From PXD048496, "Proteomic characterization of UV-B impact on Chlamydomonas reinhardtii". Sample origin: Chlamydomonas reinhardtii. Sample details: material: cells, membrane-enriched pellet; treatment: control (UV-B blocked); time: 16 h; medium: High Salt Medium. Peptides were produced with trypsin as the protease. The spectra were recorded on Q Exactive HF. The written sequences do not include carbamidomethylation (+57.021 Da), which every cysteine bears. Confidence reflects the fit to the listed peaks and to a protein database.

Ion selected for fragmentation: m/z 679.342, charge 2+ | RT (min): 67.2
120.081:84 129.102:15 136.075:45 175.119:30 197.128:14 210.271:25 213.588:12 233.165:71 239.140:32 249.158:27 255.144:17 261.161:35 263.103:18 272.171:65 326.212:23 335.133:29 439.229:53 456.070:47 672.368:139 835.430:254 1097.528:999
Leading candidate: FIFDYTGIEPR, high
Elemental formula: C65H92N14O18 | Monoisotopic mass: 1356.6714 Da | Intensity explained: 86% | From protein: Lipid desaturase domain-containing protein (CHLRE_16g673001v5, A0A2K3CVL1) | Residues: 413-423 | Neutral mass: 1356.669 Da | Residues whose order the peaks leave open: F1-I2, F3-D4, T6-E9
Fragment matches:
mz,ion
120.081,imm(F)
136.075,imm(Y)
175.119,y1
233.165,a2
255.144,y2-NH3
261.161,b2
263.103,internal FD
272.171,y2
672.368,y6
835.430,y7
1097.528,y9